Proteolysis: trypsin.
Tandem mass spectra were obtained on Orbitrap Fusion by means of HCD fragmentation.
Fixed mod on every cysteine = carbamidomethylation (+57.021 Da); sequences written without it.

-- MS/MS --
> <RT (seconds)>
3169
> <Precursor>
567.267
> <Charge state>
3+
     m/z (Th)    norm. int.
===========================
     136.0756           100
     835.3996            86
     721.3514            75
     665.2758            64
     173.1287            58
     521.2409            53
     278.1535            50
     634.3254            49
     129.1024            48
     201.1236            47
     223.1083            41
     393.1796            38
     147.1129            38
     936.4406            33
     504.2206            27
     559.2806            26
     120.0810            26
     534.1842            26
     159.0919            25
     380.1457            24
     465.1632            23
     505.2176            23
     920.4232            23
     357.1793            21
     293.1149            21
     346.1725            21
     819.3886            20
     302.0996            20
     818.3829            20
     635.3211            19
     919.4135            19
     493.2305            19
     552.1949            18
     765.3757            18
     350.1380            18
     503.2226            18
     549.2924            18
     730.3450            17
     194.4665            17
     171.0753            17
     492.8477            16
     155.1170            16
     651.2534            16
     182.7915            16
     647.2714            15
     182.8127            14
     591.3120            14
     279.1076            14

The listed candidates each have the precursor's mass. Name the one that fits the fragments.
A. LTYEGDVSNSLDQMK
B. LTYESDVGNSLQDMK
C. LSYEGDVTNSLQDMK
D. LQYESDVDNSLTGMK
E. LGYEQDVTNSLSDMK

C. Counting the matched b and y ions gives 6 for A, 7 for B, 11 for C, 3 for D and 3 for E.

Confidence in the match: 0.99
Fragment matches: 136.08 -> immonium Y, 835.40 -> y7, 721.35 -> y6, 665.28 -> b6, 173.13 -> a2, 521.24 -> y4, 278.15 -> y2, 634.33 -> y5, 129.10 -> y1-H2O, 201.12 -> b2, 393.18 -> y3, 147.11 -> y1, 936.44 -> y8, 504.22 -> y4-NH3, 380.15 -> int(SYE), 465.16 -> int(YEGD), 357.18 -> int(LQD), 293.11 -> int(YE), 346.17 -> b3-H2O, 819.39 -> y7-NH3 isotope, 302.10 -> int(EGD), 818.38 -> y7-NH3, 919.41 -> y8-NH3, 493.23 -> b4, 503.22 -> y4-H2O, 647.27 -> b6-H2O